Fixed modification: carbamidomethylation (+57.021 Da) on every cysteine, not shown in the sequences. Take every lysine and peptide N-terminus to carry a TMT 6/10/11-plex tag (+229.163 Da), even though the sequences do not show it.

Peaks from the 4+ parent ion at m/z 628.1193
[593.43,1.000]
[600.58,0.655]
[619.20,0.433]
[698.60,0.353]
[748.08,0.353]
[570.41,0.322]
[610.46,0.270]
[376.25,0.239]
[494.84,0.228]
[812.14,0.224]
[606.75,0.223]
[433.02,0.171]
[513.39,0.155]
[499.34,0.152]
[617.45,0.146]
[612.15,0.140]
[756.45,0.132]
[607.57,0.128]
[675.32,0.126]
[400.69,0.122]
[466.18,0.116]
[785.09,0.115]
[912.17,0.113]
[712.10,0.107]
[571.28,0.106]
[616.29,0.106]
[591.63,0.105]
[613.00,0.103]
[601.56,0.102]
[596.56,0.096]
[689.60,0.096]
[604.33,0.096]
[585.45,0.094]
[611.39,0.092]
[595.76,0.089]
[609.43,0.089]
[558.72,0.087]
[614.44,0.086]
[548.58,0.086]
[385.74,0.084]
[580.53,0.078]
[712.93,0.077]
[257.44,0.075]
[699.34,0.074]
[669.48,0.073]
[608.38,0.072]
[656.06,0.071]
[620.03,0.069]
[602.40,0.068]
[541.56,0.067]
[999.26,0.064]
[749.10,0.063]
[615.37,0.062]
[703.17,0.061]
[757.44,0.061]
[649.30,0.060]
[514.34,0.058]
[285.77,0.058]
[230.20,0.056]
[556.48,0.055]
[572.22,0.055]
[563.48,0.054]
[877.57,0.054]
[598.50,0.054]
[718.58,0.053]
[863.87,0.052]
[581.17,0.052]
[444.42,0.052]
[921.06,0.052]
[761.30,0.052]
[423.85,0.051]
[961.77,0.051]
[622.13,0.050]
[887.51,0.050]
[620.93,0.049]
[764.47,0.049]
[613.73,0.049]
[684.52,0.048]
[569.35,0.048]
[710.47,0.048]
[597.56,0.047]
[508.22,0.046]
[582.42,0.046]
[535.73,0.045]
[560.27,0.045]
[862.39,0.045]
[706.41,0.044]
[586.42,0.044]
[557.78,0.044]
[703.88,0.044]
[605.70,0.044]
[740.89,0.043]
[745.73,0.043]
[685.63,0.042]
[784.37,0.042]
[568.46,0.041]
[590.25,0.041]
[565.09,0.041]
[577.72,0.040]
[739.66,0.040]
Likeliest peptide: KISSNPNPVVQMSVGHK
Conf.: 0.99
PTMs: only the fixed ones
Formula: C102[13C]12H192N27[15N]3O30S
Calculated monoisotopic mass: 2508.4455 Da
Error: +1.0 ppm
Bonds covered: 11 of 16
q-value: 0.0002
Protein's organism: Homo sapiens
Neutral mass: 2508.448 Da
Order not fixed by the main ion series: K1-I2, S3-N5, P6-N7, P8-V9
Annotated peaks: b7++ at 600.58, b9++ at 698.60, b10++ at 748.08, y3 at 570.41, y1 at 376.25, b5++ at 494.84, b11++ at 812.14, y2 at 513.39, y5 at 756.45, b13-H2O++ at 912.17, y3 isotope at 571.28, b9-H2O++ at 689.60, y15+++ at 604.33, y4 at 669.48, y5 isotope at 757.44, y2 isotope at 514.34, y6 at 887.51

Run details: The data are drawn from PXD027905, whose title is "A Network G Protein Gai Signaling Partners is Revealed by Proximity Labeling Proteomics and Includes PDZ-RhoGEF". The sample derives from Homo sapiens. Digested with trypsin. Acquisition: CID on Orbitrap Fusion. Expect fragment mass errors of up to 0.5 m/z.